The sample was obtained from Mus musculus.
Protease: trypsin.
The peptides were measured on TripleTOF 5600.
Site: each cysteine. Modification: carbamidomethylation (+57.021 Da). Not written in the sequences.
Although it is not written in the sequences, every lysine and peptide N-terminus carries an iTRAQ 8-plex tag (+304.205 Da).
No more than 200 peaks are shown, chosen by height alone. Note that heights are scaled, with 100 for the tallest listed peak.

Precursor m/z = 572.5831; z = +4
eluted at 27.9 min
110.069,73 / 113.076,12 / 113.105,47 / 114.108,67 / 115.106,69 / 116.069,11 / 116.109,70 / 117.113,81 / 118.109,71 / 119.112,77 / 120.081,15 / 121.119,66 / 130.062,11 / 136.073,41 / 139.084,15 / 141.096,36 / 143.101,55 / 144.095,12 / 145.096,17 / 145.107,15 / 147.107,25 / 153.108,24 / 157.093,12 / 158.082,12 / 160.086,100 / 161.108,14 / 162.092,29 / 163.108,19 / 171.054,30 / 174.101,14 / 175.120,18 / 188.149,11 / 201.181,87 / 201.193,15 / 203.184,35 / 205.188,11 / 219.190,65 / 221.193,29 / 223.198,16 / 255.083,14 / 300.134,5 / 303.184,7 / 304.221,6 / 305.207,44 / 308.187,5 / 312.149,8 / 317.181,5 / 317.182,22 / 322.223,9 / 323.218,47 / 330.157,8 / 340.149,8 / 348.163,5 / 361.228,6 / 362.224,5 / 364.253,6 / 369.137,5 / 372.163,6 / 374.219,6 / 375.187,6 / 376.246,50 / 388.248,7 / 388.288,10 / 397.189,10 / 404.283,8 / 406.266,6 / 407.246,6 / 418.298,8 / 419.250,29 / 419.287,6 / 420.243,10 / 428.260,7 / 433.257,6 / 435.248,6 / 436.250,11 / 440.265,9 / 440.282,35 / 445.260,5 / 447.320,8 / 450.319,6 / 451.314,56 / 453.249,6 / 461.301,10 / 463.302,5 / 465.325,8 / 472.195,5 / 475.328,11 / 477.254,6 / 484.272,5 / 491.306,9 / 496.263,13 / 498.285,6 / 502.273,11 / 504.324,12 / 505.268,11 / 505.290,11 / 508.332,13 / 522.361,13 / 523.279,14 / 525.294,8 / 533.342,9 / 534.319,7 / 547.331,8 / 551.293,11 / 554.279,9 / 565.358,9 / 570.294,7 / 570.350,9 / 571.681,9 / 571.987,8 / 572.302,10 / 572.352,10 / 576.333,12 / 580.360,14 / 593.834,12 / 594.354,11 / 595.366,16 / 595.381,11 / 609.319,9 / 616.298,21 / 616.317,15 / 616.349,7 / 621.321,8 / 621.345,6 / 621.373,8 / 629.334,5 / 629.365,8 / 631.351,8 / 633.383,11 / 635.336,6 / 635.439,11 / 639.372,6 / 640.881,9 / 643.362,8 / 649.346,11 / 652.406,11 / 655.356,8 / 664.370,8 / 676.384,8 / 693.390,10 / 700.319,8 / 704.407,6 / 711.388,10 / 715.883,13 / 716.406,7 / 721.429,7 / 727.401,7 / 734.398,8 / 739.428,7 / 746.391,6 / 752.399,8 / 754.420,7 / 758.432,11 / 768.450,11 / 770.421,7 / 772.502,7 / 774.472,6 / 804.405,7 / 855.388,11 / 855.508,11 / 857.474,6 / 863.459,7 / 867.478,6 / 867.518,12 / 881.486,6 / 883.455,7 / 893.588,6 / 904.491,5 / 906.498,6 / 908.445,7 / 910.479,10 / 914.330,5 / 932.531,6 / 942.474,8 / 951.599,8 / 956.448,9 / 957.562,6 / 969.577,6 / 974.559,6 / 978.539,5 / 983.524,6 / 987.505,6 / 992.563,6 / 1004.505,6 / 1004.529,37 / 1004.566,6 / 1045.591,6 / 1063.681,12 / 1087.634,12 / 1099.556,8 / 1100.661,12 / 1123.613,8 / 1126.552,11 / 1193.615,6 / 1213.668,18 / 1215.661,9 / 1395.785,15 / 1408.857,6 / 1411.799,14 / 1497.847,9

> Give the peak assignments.
451.314 y1 +K, 522.361 y2 +A, 635.439 y3 +L, 772.502 y4 +H, 376.246 b1 +A, 505.290 b2 +E, 774.472 b4 +LR, 445.260 b5++ +D, 1004.529 b6 +D, 551.293 b7++ +P, 664.370 b9++ +II, 758.432 b11++ +ST, 436.250 b5-H2O++, 987.505 b6-NH3, 1497.847 b11-H2O, 910.479 b14-NH3++, 110.069 immonium H, 113.105 reporter, 114.108 reporter, 115.106 reporter, 116.109 reporter, 117.113 reporter, 118.109 reporter, 119.112 reporter, 121.119 reporter

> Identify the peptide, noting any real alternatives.
AELRDDPIISTHLAK - very high

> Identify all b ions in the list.
b1, b2, b4, b5, b6, b7, b9 and b11.

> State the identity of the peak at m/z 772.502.
m/z 772.502 = y4; the last 4 residues (HLAK), charge 1+.

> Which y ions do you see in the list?
y1, y2, y3 and y4.

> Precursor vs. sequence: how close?
We calculate m/z 572.5862, so the error is -5.4 ppm.